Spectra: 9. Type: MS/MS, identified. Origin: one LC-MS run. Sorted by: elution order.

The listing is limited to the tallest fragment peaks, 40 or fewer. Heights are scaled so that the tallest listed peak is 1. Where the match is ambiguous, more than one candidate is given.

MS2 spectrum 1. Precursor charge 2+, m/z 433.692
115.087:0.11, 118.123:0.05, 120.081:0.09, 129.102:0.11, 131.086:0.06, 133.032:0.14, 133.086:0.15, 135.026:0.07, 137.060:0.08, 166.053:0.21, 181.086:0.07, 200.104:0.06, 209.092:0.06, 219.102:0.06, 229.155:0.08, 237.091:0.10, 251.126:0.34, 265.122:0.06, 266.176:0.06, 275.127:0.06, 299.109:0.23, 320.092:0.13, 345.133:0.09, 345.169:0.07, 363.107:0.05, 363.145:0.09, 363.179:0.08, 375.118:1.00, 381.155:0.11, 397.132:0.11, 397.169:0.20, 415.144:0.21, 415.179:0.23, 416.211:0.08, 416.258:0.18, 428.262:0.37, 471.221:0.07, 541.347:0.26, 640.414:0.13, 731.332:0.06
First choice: AAGVGDMVM(+15.99) (probable)
Mods: oxidation on M9 | Explained intensity: 9% | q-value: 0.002 | Taxon: Homo sapiens | Order not fixed by the main ion series: A1-G3, V4-D6
Peaks accounted for: 115.087 a2; 166.053 y1; 200.104 b3; 265.122 y2; 471.221 b6

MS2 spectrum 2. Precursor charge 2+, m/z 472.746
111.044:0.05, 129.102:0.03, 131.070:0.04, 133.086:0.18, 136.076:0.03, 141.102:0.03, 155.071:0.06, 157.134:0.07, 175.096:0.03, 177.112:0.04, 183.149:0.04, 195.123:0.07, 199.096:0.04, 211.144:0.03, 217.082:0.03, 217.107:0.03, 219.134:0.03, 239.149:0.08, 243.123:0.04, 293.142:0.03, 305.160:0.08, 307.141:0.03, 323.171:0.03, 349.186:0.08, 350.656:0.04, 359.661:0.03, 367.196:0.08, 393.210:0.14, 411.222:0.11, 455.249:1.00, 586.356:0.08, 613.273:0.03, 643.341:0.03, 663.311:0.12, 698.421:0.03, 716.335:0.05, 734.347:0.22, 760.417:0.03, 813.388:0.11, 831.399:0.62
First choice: LPAGYSHSL (confident)
Mods: none | Explained intensity: 33% | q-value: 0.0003 | Taxon: Homo sapiens | Order not fixed by the main ion series: G4-H7
Peaks accounted for: 136.076 Imm-Y; 183.149 a2; 211.144 b2; 219.134 y2; 613.273 int PAGYSH; 663.311 y6; 716.335 y7-H2O; 734.347 y7; 813.388 b8; 831.399 y8

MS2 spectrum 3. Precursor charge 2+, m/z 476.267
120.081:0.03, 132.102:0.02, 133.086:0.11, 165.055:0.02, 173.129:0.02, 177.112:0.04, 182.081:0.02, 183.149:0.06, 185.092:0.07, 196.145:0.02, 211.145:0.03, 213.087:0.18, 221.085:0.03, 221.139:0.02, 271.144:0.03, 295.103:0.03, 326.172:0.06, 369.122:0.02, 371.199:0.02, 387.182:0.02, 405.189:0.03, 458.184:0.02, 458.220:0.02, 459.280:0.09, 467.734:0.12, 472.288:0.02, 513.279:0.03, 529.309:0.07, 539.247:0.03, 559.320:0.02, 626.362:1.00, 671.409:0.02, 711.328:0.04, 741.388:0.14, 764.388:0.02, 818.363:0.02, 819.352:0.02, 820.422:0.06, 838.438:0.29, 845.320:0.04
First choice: LPDPGSPRL (confident)
Mods: none | Explained intensity: 66% | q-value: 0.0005 | Taxon: Homo sapiens | Order not fixed by the main ion series: S6-R8
Peaks accounted for: 132.102 y1; 183.149 a2; 185.092 int SP; 211.145 b2; 213.087 int PD; 326.172 b3; 371.199 y7++; 472.288 y4; 529.309 y5; 626.362 y6; 741.388 y7; 838.438 y8

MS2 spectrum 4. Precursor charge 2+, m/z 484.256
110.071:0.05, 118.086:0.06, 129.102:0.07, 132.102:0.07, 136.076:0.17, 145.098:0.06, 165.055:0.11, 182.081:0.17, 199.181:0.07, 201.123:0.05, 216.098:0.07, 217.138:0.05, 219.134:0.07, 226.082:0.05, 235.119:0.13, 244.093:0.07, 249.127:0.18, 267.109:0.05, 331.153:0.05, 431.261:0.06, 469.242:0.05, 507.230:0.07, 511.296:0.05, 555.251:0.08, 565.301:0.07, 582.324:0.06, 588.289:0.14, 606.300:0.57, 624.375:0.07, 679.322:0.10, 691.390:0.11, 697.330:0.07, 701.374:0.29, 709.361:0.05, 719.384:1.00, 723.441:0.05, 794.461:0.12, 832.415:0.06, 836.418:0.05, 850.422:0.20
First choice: HPNSAVLMV (confident)
Mods: none | Explained intensity: 62% | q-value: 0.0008 | Taxon: Homo sapiens | Order not fixed by the main ion series: H1-P2, N3-A5
Peaks accounted for: 110.071 Imm-H; 118.086 y1; 235.119 b2; 249.127 y2; 331.153 b3-H2O; 469.242 int PNSAV; 507.230 b5; 582.324 int PNSAVL; 588.289 b6-H2O; 606.300 b6; 691.390 a7; 701.374 b7-H2O; 719.384 b7; 832.415 b8-H2O; 850.422 b8

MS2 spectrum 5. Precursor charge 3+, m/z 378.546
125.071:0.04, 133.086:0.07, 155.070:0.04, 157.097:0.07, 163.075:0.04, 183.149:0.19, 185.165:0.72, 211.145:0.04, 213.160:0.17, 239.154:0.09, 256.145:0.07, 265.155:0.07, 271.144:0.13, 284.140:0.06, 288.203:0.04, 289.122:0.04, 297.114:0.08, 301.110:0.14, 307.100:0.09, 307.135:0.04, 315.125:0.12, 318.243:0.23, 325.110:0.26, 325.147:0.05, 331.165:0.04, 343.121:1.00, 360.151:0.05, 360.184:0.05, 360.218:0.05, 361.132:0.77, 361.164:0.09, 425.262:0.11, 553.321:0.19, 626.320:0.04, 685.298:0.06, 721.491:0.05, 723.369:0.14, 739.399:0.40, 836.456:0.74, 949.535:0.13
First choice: SPLPWQHRL (confident)
Mods: none | Explained intensity: 25% | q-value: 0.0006 | Taxon: Homo sapiens | Order not fixed by the main ion series: S1-P2, R8-L9
Peaks accounted for: 157.097 a2; 288.203 y2; 425.262 y3; 553.321 y4; 739.399 y5; 836.456 y6; 949.535 y7

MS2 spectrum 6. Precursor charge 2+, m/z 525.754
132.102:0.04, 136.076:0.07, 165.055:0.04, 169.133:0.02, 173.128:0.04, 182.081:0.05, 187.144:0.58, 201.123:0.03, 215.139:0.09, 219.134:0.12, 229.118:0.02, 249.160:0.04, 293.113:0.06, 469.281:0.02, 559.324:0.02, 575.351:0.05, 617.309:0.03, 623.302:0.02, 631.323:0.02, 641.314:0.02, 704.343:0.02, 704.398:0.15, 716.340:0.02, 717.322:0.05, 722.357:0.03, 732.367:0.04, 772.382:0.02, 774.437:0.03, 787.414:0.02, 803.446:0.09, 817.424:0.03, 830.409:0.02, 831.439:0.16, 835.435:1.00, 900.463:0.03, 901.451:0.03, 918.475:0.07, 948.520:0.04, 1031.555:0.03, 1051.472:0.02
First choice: VEDPVTVEY (probable)
Mods: none | Explained intensity: 8% | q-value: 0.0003 | Order not fixed by the main ion series: V1-E2, D3-T6, V7-E8
Peaks accounted for: 136.076 Imm-Y; 182.081 y1; 201.123 a2; 229.118 b2; 293.113 y2-H2O; 623.302 b6-H2O; 641.314 b6
Likely interfering peptide: TLMERTVSL, charge 2, m/z 525.29; its peaks: 132.102 y1; 215.139 b2; 219.134 y2; 575.351 y5; 631.323 b5; 704.398 y6; 732.367 b6; 831.439 b7; 835.435 y7; 918.475 b8; 948.520 y8

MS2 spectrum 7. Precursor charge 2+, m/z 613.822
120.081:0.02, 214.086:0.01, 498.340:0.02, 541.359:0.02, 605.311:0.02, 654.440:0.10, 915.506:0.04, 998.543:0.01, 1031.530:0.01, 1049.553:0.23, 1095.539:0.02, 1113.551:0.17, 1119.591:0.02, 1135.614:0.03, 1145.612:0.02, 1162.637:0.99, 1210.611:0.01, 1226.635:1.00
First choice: FM(+15.99)YDRPLRL (probable)
Mods: oxidation on M2 | Explained intensity: 44% | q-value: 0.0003 | Taxon: Homo sapiens | Order not fixed by the main ion series: F1-D4, P6-R8
Peaks accounted for: 120.081 Imm-F; 498.340 y4; 605.311 parent-NH3++; 654.440 y5; 915.506 y7-NH3; 1095.539 b8; 1226.635 parent

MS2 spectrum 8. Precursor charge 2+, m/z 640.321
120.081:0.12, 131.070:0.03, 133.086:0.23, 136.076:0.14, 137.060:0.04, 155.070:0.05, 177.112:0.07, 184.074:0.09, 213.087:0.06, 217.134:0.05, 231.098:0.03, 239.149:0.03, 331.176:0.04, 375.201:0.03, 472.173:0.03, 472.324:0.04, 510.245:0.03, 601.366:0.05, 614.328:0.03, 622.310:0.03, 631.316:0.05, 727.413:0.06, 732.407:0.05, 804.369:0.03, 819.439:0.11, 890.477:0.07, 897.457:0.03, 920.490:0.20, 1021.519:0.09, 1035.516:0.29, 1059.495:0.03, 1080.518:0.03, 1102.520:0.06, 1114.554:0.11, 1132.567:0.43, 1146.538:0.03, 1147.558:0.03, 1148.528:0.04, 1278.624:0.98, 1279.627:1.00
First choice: FPDTSMEAIRL (confident)
Mods: none | Explained intensity: 51% | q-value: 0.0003 | Order not fixed by the main ion series: A8-L11
Peaks accounted for: 120.081 Imm-F; 217.134 a2; 472.324 y4; 601.366 y5; 631.316 parent-H2O++; 732.407 y6; 819.439 y7; 920.490 y8; 1035.516 y9; 1114.554 y10-H2O; 1132.567 y10; 1279.627 parent

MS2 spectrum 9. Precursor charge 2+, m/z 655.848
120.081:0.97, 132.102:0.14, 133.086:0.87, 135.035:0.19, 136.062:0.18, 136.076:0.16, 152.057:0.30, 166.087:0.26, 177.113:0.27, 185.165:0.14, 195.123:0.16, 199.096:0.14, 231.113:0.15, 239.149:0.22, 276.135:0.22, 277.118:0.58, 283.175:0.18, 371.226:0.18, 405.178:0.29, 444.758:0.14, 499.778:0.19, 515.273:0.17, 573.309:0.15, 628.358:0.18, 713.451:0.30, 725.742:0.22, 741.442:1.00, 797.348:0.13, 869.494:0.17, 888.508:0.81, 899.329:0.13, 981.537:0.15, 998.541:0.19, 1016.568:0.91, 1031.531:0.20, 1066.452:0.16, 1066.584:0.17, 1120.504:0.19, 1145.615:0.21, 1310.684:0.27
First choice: FPNRILFQEF (confident)
Mods: none | Explained intensity: 59% | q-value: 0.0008 | Taxon: Homo sapiens | Order not fixed by the main ion series: F1-R4
Peaks accounted for: 120.081 Imm-F; 166.087 y1; 276.135 int FQ; 277.118 y2-H2O; 371.226 b6++; 405.178 y3-H2O; 444.758 b7++; 499.778 b8-H2O++; 515.273 b4; 573.309 b9++; 628.358 b5; 713.451 a6; 741.442 b6; 888.508 b7; 1016.568 b8; 1145.615 b9; 1310.684 parent

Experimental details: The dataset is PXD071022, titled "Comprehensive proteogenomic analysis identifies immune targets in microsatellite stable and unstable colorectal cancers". The sample is from Homo sapiens. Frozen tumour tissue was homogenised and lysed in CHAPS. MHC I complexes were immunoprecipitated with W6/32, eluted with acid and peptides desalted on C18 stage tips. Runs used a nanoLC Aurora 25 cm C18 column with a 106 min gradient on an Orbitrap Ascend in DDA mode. Sample details: material: primary tumor tissue (rectum); clinical group: rectum adenocarcinoma; extract: HLA class I peptides (W6/32 immunoprecipitation). No protease was added before measurement. Acquisition instrument: Orbitrap Ascend.